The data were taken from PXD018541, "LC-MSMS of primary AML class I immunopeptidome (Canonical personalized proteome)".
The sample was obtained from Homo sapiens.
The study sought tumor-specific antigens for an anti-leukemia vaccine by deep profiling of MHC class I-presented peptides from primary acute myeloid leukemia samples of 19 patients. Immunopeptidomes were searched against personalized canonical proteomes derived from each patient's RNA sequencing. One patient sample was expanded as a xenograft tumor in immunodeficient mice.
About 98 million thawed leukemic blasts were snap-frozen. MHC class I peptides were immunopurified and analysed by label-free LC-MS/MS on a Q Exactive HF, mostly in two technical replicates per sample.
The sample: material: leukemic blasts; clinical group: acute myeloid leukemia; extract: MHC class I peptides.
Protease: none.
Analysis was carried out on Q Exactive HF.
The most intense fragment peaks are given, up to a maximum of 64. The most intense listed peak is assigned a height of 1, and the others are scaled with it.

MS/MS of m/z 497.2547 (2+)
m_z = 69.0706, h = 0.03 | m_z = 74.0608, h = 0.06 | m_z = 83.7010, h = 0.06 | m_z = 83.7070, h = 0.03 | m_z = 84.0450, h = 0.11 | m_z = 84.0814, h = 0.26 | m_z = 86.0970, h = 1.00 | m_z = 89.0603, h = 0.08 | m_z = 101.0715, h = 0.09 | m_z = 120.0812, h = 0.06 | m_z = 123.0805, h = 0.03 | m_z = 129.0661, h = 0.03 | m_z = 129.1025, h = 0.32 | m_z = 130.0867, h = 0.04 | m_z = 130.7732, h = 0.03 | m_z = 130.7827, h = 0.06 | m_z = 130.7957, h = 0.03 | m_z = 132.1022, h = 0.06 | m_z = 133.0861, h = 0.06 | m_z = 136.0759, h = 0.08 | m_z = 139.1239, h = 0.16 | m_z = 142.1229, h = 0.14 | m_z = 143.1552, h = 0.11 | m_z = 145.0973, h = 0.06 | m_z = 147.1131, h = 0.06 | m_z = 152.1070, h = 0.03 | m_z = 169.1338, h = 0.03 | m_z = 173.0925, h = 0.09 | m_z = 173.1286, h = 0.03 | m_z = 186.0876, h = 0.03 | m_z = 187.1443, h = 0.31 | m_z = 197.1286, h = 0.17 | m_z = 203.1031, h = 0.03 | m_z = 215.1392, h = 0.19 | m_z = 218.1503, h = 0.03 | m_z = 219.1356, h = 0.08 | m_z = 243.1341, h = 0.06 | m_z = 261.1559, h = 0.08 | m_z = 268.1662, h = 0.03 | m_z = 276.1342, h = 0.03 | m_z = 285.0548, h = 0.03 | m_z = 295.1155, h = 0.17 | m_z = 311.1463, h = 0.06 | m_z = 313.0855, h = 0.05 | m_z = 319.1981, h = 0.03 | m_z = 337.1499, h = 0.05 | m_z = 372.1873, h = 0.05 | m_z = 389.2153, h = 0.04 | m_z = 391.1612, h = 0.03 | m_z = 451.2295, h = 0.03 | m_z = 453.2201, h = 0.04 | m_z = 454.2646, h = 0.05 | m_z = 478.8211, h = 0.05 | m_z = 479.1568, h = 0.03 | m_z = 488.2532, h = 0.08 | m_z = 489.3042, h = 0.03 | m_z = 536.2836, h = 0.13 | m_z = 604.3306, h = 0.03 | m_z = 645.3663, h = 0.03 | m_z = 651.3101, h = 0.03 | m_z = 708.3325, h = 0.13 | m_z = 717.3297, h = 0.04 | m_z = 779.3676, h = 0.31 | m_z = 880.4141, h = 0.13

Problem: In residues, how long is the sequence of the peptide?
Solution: It contains 9 residues.

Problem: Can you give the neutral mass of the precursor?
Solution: Using (m/z − 1.00728) × 2, the mass is 992.495 Da.

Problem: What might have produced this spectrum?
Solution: {"ITAGDFQNK": "very high"}

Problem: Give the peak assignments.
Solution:
147.1131: y1+
261.1559: y2+
389.2153: y3+
536.2836: y4+
651.3101: y5+
708.3325: y6+
779.3676: y7+
880.4141: y8+
215.1392: b2+
129.1025: y1-H2O+
130.0867: y1-NH3+
372.1873: y3-NH3+
197.1286: b2-H2O+
268.1662: b3-H2O+
187.1443: a2+
488.2532: p-H2O++
129.0661: AG internal
145.0973: TA-CO internal
173.0925: TA internal
276.1342: FQ internal
391.1612: DFQ internal
74.0608: imm T
84.0450: imm Q-NH3
84.0814: imm K-NH3
86.0970: imm L/I
101.0715: imm Q
120.0812: imm F

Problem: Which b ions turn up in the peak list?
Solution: b2.